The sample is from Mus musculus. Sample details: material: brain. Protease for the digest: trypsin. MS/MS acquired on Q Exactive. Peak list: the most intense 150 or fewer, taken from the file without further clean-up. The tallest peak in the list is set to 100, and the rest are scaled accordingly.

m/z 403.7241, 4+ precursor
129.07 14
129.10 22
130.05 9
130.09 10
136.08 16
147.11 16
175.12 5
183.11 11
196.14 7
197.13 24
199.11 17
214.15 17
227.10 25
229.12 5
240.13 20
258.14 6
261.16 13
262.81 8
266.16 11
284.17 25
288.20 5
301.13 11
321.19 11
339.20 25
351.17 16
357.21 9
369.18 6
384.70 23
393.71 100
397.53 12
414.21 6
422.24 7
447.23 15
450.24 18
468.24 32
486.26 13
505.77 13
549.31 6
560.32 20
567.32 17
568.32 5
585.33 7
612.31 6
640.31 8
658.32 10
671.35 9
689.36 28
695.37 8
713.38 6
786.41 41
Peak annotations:
* 147.11 = y1
* 284.17 = y2
* 447.23 = y3
* 560.32 = y4
* 689.36 = y5
* 786.41 = y6
* 393.71 = y6 2+
* 262.81 = y6 3+
* 258.14 = b2
* 357.21 = b3
* 486.26 = b4
* 713.38 = b6
* 129.10 = y1-H2O
* 130.09 = y1-NH3
* 266.16 = y2-H2O
* 671.35 = y5-H2O
* 384.70 = y6-H2O 2+
* 505.77 = y8-NH3 2+
* 240.13 = b2-H2O
* 339.20 = b3-H2O
* 468.24 = b4-H2O
* 567.32 = b5-H2O
* 695.37 = b6-H2O
* 199.11 = int PE-CO
* 227.10 = int PE
* 229.12 = int VE
* 301.13 = int YH
* 414.21 = int LYH
* 640.31 = int PELYH
* 136.08 = Y immonium
* 568.32 = b5-H2O 13C
Putative peptide: EKVEVQLPELYHK
Reliability: very high
Modified residues: none | Share of listed intensity explained: 74% | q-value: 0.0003 | Source protein: Voltage-gated potassium channel subunit beta-1 (Kcnab1, P63143) | Taxon: Mus musculus | Observed mass: 1610.867 Da